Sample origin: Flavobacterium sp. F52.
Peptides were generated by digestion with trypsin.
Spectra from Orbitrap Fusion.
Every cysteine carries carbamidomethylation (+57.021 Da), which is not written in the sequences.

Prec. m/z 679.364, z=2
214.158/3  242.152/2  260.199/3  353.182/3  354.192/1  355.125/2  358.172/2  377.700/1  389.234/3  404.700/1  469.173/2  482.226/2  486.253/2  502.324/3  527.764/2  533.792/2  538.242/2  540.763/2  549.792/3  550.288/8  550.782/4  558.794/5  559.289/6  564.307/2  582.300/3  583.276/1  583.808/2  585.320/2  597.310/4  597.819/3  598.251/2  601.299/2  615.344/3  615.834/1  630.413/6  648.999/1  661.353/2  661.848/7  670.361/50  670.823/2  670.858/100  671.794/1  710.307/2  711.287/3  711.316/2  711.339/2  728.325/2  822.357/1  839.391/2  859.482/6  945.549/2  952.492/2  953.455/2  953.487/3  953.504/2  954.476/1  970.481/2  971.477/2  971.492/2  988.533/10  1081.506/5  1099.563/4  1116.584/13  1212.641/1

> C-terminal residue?
It is lysine (K).

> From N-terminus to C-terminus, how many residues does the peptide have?
11 residues in total.

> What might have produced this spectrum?
QIQENDKLELK
P(correct): 99%

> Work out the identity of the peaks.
[(260.20, "y2"), (389.23, "y3"), (502.32, "y4"), (630.41, "y5"), (859.48, "y7"), (988.53, "y8"), (1116.58, "y9"), (558.79, "y9++"), (615.34, "y10++"), (242.15, "b2"), (728.33, "b6"), (971.49, "y8-NH3"), (486.25, "y8-NH3++"), (1099.56, "y9-NH3"), (549.79, "y9-H2O++"), (550.29, "y9-NH3++"), (1212.64, "y10-NH3"), (353.18, "b3-NH3"), (482.23, "b4-NH3"), (710.31, "b6-H2O"), (711.29, "b6-NH3"), (839.39, "b7-NH3"), (952.49, "b8-NH3"), (1081.51, "b9-NH3"), (540.76, "b9-H2O++"), (597.31, "b10-H2O++"), (214.16, "a2"), (670.36, "precursor-H2O++"), (670.86, "precursor-NH3++"), (358.17, "int NDK"), (953.50, "b8-NH3 isotope")]